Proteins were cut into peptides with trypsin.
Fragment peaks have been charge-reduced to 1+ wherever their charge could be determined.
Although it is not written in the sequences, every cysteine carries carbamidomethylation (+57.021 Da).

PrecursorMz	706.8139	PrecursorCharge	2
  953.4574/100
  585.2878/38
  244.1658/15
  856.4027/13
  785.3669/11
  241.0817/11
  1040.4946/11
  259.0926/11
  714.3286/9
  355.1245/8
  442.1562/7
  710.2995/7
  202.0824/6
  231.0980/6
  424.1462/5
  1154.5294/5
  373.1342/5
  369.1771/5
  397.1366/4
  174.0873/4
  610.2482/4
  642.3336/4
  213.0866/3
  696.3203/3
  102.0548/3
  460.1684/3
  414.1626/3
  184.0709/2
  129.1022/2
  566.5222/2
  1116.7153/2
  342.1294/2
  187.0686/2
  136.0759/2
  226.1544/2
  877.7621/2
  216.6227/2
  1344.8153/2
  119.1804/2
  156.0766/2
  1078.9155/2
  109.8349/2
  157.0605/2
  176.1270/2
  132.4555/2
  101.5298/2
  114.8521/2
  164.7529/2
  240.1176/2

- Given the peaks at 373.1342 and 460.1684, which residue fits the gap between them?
  Here the gap is 87.0342, a match for serine (S) with its residue mass of 87.0320.

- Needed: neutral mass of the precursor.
  1411.613 Da, obtained as 2 × (m/z − 1.00728).

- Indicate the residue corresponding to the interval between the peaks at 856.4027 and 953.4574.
  Gap: 97.0547 | Match: proline (P) | Residue mass: 97.0528

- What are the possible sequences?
  EENSPAAEPDEPK
Confidence in the match: 99%

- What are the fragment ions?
  244.1658 = y2 +PK, 585.2878 = y5 +PDE, 714.3286 = y6 +E, 785.3669 = y7 +A, 856.4027 = y8 +A, 953.4574 = y9 +P, 1040.4946 = y10 +S, 1154.5294 = y11 +N, 259.0926 = b2 +EE, 373.1342 = b3 +N, 460.1684 = b4 +S, 129.1022 = y1-H2O, 226.1544 = y2-H2O, 696.3203 = y6-H2O, 241.0817 = b2-H2O, 355.1245 = b3-H2O, 442.1562 = b4-H2O, 610.2482 = b6-H2O, 102.0548 = a1, 231.0980 = a2, 174.0873 = internal NS-CO, 184.0709 = internal NS-H2O, 202.0824 = internal NS, 213.0866 = internal PD, 342.1294 = internal EPD, 369.1771 = internal PAAE

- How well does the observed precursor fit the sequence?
  Calc. m/z 706.8124, error +2.1 ppm.

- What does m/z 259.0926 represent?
  The peak at m/z 259.0926 comes from b2, that is, the first 2 residues (EE), charge 1+.

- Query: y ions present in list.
  y2, y5, y6, y7, y8, y9, y10 and y11.

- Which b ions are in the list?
  b2, b3 and b4.